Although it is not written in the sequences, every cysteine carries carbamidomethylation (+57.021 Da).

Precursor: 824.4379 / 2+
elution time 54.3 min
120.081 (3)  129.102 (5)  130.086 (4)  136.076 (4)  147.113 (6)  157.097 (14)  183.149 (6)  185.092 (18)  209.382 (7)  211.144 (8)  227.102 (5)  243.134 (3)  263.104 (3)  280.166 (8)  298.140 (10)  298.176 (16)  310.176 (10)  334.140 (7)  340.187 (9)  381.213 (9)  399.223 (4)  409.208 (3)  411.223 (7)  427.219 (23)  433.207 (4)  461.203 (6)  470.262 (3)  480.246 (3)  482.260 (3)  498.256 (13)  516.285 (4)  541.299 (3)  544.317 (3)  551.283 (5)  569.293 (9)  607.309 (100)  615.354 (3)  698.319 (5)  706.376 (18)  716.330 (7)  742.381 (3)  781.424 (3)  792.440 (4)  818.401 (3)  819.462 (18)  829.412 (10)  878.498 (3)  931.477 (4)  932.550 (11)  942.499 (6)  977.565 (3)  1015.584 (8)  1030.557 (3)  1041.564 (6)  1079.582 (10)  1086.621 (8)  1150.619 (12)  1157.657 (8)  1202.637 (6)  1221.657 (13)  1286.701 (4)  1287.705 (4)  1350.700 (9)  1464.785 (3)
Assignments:
- 147.113: y1 +K
- 310.176: y2 +Y
- 381.213: y3 +A
- 607.309: y5 +PE
- 706.376: y6 +V
- 819.462: y7 +L
- 932.550: y8 +I
- 1079.582: y9 +M[Oxidation]
- 1150.619: y10 +A
- 1221.657: y11 +A
- 1350.700: y12 +E
- 185.092: b2 +SP
- 298.176: b3 +L
- 427.219: b4 +E
- 498.256: b5 +A
- 569.293: b6 +A
- 716.330: b7 +M[Oxidation]
- 829.412: b8 +I
- 942.499: b9 +L
- 1041.564: b10 +V
- 129.102: y1-H2O
- 130.086: y1-NH3
- 1015.584: y9-CH4SO
- 1086.621: y10-CH4SO
- 1157.657: y11-CH4SO
- 1286.701: y12-CH4SO
- 280.166: b3-H2O
- 409.208: b4-H2O
- 480.246: b5-H2O
- 551.283: b6-H2O
- 698.319: b7-H2O
- 878.498: b9-CH4SO
- 977.565: b10-CH4SO
- 157.097: a2
- 399.223: a4
- 470.262: a5
- 541.299: a6
- 792.440: precursor-CH4SO^2+
- 183.149: int PL-CO
- 211.144: int PL
- 227.102: int PE
- 243.134: int LE
- 298.140: int PEA
- 340.187: int PLE
- 411.223: int PLEA
- 461.203: int PEAY
- 482.260: int PLEAA
- 136.076: Y immonium
- 1287.705: y12-CH4SO M+1
Plausible peptides:
* SPLEAAM[Oxidation]ILVPEAYK: 99%
Modifications: oxidation on M7
Theoretical neutral mass: 1646.8589 Da
Mass error: +1.4 ppm
Share of listed intensity explained: 89%
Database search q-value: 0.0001
Protein: Ferredoxin-dependent glutamate synthase 2 (gltS, P55038)
Taxon: Synechocystis sp.
Precursor neutral mass: 1646.861 Da
Stretches of unproven order: S1-P2, P11-E12

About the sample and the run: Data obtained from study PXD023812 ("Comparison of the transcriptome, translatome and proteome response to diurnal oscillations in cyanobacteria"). Species sampled: Synechocystis sp. PCC 6803 substr. GT-I. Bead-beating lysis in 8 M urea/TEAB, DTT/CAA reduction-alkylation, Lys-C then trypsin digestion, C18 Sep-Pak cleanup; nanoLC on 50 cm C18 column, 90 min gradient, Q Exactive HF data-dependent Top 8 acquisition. Recorded for this sample: strain: PCC 6803 substrain GT-I; material: cells; medium: BG-11; setting: turbidostat photobioreactor, artificial day-night light regime, 7% CO2. Proteins were proteolysed with trypsin. Mass spectrometer: Q Exactive HF. Fragmentation method: HCD.